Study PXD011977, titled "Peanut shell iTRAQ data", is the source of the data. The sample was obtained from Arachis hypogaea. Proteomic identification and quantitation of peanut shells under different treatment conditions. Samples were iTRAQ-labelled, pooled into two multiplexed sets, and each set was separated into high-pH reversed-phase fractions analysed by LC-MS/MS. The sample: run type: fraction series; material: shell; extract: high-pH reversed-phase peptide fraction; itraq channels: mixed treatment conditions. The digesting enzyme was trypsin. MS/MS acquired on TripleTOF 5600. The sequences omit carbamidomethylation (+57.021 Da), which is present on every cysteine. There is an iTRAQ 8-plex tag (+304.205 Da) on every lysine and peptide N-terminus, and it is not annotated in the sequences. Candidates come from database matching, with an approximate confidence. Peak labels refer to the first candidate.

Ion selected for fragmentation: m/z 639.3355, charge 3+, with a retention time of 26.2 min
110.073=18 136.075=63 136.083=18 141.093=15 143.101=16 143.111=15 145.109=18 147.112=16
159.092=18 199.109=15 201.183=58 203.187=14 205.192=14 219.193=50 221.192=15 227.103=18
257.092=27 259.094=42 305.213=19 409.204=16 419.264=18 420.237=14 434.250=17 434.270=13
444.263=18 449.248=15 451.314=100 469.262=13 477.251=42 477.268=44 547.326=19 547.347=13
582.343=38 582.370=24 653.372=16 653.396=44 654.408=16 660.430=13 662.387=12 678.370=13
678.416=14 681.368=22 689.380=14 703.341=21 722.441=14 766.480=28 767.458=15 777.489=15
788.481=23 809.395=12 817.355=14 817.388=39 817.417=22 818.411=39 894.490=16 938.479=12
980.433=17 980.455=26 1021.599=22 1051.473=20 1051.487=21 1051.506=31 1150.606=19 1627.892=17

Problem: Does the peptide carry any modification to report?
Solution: None to report.

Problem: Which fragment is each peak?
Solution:
451.314 → y1
136.075 → immonium Y
477.268 → b2
653.396 → y3
817.388 → b5
1051.506 → b7
766.480 → y4
980.455 → b6
582.370 → y2
703.341 → b4
1150.606 → b8
305.213 → whole tag
654.408 → y3 13C
449.248 → a2

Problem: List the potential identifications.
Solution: GDPENYAVLAMK
Assignment confidence: 99%

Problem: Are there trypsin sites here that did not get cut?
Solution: No missed sites.

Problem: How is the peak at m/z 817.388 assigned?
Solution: m/z 817.388 is b5: the first 5 residues (GDPEN), charge 1+.